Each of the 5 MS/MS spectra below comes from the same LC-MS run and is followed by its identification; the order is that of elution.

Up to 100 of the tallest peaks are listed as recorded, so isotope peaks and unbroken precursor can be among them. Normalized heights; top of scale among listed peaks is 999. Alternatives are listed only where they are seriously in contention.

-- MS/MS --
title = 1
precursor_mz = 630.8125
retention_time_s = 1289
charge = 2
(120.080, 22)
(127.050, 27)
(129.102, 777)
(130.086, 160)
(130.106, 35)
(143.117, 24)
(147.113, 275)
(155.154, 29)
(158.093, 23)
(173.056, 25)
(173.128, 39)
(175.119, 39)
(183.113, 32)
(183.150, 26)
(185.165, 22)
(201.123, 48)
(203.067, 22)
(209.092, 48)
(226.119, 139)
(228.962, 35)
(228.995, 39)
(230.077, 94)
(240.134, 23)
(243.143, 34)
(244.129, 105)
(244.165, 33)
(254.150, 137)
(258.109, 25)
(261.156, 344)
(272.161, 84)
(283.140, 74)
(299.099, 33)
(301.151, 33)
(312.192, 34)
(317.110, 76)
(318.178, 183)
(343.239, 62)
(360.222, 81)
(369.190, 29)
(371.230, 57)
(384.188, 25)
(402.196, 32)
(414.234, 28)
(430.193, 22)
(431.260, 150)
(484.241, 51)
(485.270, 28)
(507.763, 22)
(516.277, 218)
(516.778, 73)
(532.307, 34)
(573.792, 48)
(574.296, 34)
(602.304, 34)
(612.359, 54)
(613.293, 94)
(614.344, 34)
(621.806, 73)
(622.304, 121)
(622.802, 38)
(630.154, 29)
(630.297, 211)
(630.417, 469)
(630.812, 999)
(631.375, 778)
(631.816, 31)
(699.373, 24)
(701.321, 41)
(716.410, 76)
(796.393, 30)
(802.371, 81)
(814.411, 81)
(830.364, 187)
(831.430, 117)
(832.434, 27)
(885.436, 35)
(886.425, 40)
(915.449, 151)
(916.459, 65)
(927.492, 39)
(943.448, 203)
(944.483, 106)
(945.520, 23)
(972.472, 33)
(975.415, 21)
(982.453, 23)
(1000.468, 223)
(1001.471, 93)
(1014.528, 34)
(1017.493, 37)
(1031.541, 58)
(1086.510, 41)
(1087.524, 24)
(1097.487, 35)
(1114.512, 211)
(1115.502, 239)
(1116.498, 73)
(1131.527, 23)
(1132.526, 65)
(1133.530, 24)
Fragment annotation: 147.11 (y1) | 261.16 (y2) | 318.18 (y3) | 431.26 (y4) | 716.41 (y6) | 831.43 (y7) | 1031.54 (y9) | 516.28 (y9++) | 573.79 (y10++) | 602.30 (y11++) | 230.08 (b3) | 317.11 (b4) | 430.19 (b5) | 701.32 (b7) | 830.36 (b8) | 943.45 (b9) | 1000.47 (b10) | 1114.51 (b11) | 129.10 (y1-H2O) | 130.09 (y1-NH3) | 243.14 (y2-H2O) | 244.13 (y2-NH3) | 301.15 (y3-NH3) | 414.23 (y4-NH3) | 699.37 (y6-NH3) | 814.41 (y7-NH3) | 927.49 (y8-NH3) | 1014.53 (y9-NH3) | 507.76 (y9-NH3++) | 299.10 (b4-H2O) | 982.45 (b10-H2O) | 1097.49 (b11-NH3) | 402.20 (a5) | 802.37 (a8) | 915.45 (a9) | 972.47 (a10) | 1086.51 (a11) | 621.81 (precursor-H2O++) | 622.30 (precursor-NH3++) | 630.81 (precursor++) | 173.06 (GD internal) | 173.13 (SL-CO internal) | 183.11 (SL-H2O internal) | 201.12 (SL internal) | 203.07 (DS internal) | 130.11 (y1-H2O iso1) | 516.78 (y9++ iso1) | 574.30 (y10++ iso1) | 622.80 (precursor-NH3++ iso1) | 832.43 (y7 iso1) | 916.46 (a9 iso1) | 1001.47 (b10 iso1)
Interpretation: GGDSLDREIGNK (prob. 0.99)
Formula: C50H85N17O21 | Calculated monoisotopic mass: 1259.6106 Da

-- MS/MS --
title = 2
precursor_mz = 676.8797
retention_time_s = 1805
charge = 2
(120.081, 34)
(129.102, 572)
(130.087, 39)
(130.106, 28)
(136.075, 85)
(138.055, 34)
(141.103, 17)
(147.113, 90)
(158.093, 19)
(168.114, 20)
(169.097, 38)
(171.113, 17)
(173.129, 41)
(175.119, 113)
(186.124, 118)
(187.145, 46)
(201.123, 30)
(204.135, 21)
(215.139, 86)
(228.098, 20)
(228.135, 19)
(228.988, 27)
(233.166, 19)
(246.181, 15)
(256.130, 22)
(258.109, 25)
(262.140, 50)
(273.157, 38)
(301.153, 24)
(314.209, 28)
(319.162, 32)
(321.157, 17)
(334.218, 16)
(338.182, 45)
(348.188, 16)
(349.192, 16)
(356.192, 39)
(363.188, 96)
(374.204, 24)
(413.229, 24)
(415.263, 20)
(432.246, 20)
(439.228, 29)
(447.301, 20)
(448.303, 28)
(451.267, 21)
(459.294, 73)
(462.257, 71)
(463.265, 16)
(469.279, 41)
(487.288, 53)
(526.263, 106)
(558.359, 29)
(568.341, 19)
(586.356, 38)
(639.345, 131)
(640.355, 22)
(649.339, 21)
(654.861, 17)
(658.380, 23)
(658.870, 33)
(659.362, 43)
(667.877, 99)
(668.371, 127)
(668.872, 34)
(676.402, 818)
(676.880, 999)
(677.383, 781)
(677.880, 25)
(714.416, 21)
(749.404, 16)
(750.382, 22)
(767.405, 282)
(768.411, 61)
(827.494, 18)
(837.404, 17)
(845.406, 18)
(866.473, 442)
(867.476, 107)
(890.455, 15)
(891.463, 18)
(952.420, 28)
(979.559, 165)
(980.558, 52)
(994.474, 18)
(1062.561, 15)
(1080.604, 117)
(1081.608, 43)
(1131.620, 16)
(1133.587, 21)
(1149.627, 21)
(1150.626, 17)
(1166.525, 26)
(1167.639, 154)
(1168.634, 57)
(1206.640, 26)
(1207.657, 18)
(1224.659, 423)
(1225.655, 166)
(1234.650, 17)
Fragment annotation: 175.12 (y1) | 338.18 (y2) | 439.23 (y3) | 526.26 (y4) | 639.35 (y5) | 767.41 (y6) | 866.47 (y7) | 979.56 (y8) | 1080.60 (y9) | 1167.64 (y10) | 1224.66 (y11) | 186.12 (b2) | 273.16 (b3) | 374.20 (b4) | 487.29 (b5) | 586.36 (b6) | 714.42 (b7) | 827.49 (b8) | 158.09 (y1-NH3) | 321.16 (y2-NH3) | 750.38 (y6-NH3) | 1149.63 (y10-H2O) | 1206.64 (y11-H2O) | 168.11 (b2-H2O) | 169.10 (b2-NH3) | 256.13 (b3-NH3) | 356.19 (b4-H2O) | 469.28 (b5-H2O) | 568.34 (b6-H2O) | 459.29 (a5) | 558.36 (a6) | 667.88 (precursor-H2O++) | 668.37 (precursor-NH3++) | 676.88 (precursor++) | 173.13 (LS-CO internal) | 187.15 (TI-CO internal) | 201.12 (LS internal) | 215.14 (TI internal) | 228.14 (VQ internal) | 314.21 (TIV internal) | 136.08 (immonium Y) | 668.87 (precursor-NH3++ iso1) | 677.38 (precursor++ iso1) | 677.88 (precursor++ iso2) | 768.41 (y6 iso1) | 867.48 (y7 iso1) | 980.56 (y8 iso1) | 1081.61 (y9 iso1) | 1150.63 (y10-H2O iso1) | 1168.63 (y10 iso1) | 1225.66 (y11 iso1)
Interpretation: KGSTIVQLSTYR (prob. 0.99)
Formula: C59H101N17O19 | Calculated monoisotopic mass: 1351.7460 Da

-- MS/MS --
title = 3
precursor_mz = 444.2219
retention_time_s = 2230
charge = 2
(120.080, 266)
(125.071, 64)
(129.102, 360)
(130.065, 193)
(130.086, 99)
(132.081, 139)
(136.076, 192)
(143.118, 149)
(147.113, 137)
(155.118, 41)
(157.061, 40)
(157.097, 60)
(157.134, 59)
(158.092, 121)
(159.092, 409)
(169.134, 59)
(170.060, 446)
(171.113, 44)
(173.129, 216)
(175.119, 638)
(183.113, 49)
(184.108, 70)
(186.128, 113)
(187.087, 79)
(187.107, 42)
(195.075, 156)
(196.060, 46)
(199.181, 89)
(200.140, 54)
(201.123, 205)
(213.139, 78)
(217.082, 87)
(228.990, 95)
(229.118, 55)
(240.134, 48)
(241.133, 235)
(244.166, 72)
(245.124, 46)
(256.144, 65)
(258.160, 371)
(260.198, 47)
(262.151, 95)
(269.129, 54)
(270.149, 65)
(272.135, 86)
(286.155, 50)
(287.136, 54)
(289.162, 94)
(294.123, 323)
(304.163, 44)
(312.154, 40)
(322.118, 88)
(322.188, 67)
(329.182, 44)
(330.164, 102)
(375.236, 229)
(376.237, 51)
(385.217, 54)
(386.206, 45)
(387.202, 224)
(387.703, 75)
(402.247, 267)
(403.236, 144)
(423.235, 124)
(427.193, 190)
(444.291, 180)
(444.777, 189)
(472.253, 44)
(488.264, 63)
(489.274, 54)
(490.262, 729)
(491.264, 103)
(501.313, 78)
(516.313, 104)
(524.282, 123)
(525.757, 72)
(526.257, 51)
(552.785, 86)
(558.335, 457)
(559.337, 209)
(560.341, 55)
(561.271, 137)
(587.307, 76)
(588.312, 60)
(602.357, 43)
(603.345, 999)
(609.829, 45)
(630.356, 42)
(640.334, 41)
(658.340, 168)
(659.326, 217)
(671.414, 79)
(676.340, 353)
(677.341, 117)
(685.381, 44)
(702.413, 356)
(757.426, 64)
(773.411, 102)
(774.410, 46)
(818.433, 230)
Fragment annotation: 175.12 (y1) | 262.15 (y2) | 375.24 (y3) | 490.26 (y4) | 676.34 (y5) | 387.20 (y6++) | 158.09 (y1-NH3) | 245.12 (y2-NH3) | 472.25 (y4-H2O) | 330.16 (y5-NH3++) | 195.08 (b2-NH3) | 184.11 (a2) | 159.09 (immonium W) | 376.24 (y3 iso1) | 387.70 (y6++ iso1) | 491.26 (y4 iso1) | 677.34 (y5 iso1)
Interpretation: NPWDLSR (prob. 0.99)
Formula: C39H58N12O12 | Calculated monoisotopic mass: 886.4297 Da

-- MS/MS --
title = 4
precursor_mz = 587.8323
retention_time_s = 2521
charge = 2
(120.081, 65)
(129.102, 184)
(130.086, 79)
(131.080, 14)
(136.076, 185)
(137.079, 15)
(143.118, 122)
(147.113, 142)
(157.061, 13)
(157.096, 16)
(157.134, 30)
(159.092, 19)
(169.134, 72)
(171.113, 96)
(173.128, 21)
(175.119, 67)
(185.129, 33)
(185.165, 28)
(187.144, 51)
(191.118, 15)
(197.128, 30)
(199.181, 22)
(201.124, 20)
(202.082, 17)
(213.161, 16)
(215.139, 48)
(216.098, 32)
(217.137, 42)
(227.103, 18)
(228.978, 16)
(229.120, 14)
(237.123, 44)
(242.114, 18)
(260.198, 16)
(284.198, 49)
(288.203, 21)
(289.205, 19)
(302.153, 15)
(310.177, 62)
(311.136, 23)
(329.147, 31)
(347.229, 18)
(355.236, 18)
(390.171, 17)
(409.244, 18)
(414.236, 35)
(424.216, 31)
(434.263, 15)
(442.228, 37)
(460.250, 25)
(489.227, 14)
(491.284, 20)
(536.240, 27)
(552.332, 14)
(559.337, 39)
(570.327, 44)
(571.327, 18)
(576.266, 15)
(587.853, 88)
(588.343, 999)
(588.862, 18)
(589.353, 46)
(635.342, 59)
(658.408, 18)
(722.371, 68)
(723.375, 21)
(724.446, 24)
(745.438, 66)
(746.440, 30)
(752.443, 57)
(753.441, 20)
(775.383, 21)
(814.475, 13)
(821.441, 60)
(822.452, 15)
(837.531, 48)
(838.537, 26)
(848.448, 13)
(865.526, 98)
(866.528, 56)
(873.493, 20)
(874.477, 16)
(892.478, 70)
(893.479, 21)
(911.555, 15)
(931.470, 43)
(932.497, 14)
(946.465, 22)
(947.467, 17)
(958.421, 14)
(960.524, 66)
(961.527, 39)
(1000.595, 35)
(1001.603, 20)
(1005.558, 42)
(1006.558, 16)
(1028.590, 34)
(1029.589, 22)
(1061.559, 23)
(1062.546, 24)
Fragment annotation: 175.12 (y1) | 559.34 (y4) | 658.41 (y5) | 745.44 (y6) | 873.49 (y7) | 960.52 (y8) | 1061.56 (y9) | 215.14 (b2) | 814.48 (b8) | 197.13 (b2-H2O) | 187.14 (a2) | 159.09 (immonium W) | 746.44 (y6 iso1) | 961.53 (y8 iso1)
Interpretation: LTSQSVVVWR (prob. 0.90)
Formula: C53H87N15O15 | Calculated monoisotopic mass: 1173.6506 Da

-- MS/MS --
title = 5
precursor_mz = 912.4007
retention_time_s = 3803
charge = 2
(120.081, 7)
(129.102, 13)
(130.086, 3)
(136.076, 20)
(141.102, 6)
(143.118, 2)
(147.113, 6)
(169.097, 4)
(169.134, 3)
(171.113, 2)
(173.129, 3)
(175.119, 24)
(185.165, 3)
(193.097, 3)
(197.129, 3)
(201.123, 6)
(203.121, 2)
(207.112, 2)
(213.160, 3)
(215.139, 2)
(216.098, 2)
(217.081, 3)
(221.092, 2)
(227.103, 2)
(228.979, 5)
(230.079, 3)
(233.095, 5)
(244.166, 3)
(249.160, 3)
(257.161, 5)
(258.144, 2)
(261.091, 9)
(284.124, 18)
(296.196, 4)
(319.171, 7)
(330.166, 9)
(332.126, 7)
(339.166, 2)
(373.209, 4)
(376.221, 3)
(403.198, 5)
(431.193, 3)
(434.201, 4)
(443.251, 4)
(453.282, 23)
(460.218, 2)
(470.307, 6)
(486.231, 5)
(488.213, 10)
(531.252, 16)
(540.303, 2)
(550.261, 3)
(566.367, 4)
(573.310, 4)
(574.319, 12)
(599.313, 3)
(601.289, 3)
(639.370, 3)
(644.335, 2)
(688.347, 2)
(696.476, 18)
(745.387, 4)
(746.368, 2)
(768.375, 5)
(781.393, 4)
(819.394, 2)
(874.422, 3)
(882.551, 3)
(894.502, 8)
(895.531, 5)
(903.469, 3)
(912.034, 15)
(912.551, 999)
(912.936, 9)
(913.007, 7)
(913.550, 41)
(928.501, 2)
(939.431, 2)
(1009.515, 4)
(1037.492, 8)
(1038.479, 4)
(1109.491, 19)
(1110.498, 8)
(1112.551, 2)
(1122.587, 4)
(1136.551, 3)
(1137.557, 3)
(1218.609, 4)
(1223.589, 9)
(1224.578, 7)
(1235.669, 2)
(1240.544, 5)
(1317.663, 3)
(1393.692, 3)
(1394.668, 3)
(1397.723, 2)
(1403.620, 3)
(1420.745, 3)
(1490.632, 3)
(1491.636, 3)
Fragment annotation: 175.12 (y1) | 550.26 (y4) | 768.38 (y6) | 1109.49 (y9) | 1240.54 (y10) | 1403.62 (y11) | 1490.63 (y12) | 221.09 (b2) | 403.20 (b4-H2O) | 193.10 (a2) | 120.08 (immonium F) | 136.08 (immonium Y) | 1110.50 (y9 iso1) | 1491.64 (y12 iso1)
Interpretation: GYISYMPEDAFPYDR (prob. 0.99)
Formula: C84H114N18O26S | Calculated monoisotopic mass: 1822.7872 Da

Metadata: The sample: organism: Metallosphaera javensis and Candidatus Micrarchaeota ARM-1; material: whole cells; treatment: co-culture with symbiont ARM-1. Digested with trypsin. Tandem mass spectra were obtained on Orbitrap Exploris 480 by means of HCD fragmentation.